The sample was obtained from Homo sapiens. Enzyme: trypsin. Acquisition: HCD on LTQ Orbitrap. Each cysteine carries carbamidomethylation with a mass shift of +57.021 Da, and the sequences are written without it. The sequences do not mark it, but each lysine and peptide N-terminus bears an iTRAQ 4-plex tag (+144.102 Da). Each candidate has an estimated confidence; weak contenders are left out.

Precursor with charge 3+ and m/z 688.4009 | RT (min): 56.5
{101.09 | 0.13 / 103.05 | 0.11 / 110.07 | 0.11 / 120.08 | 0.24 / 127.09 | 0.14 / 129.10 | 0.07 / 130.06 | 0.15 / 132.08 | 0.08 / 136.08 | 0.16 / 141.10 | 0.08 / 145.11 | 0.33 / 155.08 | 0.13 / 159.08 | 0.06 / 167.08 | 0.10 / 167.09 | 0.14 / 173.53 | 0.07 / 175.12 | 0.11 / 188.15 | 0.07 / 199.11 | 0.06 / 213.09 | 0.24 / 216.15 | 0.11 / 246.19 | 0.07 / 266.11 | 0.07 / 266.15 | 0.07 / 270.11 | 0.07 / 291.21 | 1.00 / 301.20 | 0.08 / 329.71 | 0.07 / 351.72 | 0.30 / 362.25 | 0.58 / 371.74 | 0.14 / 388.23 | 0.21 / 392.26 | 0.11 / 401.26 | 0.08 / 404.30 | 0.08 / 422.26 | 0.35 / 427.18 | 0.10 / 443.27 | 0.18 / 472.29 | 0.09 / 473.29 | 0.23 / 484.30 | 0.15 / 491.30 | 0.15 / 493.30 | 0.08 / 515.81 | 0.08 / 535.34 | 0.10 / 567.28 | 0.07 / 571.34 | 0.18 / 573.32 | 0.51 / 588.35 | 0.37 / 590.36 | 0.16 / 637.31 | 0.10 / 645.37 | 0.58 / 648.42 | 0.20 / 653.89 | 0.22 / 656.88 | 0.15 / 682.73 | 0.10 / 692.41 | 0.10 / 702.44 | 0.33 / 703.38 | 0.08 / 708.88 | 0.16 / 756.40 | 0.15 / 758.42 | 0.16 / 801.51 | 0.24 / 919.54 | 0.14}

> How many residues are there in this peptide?
Residues: 15.

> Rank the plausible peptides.
AVQSLDKNGVDLLMK, near certain

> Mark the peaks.
291.21 y1
422.26 y2
535.34 y3
648.42 y4
919.54 y7
216.15 b1
443.27 b3
758.42 b6
515.81 b7 2+
188.15 a1
682.73 prec-NH3 3+
588.35 int SLDK
145.11 tag ion

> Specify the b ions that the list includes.
b1, b3, b6 and b7.

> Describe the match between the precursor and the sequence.
The computed m/z is 688.4013; the error is therefore -0.6 ppm.

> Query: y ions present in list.
y1, y2, y3, y4 and y7.